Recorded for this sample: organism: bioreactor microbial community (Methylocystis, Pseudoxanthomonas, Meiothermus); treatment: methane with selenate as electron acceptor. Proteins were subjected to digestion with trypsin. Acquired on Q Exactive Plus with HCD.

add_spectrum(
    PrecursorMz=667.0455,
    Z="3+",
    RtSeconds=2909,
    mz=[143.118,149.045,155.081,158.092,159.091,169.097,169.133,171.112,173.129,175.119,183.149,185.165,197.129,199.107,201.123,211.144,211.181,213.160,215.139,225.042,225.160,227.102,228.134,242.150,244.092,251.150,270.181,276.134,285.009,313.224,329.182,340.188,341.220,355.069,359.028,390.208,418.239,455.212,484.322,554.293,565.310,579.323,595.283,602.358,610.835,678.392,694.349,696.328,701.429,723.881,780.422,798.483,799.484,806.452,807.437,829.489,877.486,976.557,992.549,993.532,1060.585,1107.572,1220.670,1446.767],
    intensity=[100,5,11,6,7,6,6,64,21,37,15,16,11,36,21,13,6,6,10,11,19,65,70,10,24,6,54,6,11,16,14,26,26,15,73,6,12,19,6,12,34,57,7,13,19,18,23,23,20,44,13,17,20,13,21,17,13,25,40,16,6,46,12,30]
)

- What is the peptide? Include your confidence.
  AVGLVLPELN[Deamidated]GKLDGYAIR [0.98]

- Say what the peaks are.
  a2 143.118, y1-NH3 158.092, b2 171.112, y1 175.119, internal LP-CO 183.149, internal LV-CO 185.165, internal PE-CO 199.107, internal LP 211.144, internal LV 213.160, internal PE 227.102, b3 228.134, internal VGL 270.181, a4 313.224, internal LPE 340.188, b4 341.220, internal PELN[Deamidated] 455.212, y10²⁺ 554.293, y5 579.323, y11²⁺ 610.835, y6 694.349, y13²⁺ 723.881, y14²⁺ 780.422, y7 807.437, y16-H2O²⁺ 877.486, y9 992.549, y10 1107.572, y11 1220.670, y13 1446.767